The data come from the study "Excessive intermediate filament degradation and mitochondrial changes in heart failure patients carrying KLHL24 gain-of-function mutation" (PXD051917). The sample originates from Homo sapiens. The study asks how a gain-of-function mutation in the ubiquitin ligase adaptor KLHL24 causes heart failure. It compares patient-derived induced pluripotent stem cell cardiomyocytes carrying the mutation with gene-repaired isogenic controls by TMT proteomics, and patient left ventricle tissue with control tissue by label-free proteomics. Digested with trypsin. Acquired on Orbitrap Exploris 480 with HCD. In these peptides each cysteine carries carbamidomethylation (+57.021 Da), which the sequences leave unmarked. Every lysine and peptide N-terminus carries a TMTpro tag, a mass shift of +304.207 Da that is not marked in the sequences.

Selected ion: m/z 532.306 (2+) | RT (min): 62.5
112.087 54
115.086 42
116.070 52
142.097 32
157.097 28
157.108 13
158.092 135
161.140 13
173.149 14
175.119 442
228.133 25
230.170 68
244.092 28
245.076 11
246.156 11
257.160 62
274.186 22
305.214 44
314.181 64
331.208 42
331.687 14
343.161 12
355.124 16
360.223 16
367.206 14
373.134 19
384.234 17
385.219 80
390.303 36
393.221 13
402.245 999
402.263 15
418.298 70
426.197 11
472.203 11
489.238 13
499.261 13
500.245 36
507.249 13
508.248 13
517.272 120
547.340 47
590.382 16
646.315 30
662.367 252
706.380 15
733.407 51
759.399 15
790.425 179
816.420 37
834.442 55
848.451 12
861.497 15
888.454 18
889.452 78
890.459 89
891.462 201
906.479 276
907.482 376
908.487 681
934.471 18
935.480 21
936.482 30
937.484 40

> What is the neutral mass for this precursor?
Applying (m/z − 1.00728) × 2 yields 1062.597 Da.

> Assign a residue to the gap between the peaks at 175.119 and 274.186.
The gap comes to 99.067. The residue that fits is valine (V), residue mass 99.068.

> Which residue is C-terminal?
Arginine [R].

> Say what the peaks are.
R-NH3 immonium 112.09; internal-GV 157.10; y1-H2O 157.11; y1-NH3 158.09; y1 175.12; internal-AGV 228.13; internal-DAG 244.09; internal-ED 245.08; y2-NH3 257.16; y2 274.19; intact tag 305.21; y3-NH3 314.18; y3 331.21; internal-DAGV 343.16; internal-EDAG 373.13; y4-H2O 384.23; y4-NH3 385.22; a1 390.30; y4 402.25; b1 418.30; y5-H2O 499.26; y5-NH3 500.25; y5 517.27; b2 547.34; y6 646.32; b3 662.37; b4 733.41; b5 790.43

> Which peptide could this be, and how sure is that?
#1 LEDAGVR 99%

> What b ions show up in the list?
b1, b2, b3, b4 and b5.

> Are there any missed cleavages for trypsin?
Zero missed sites.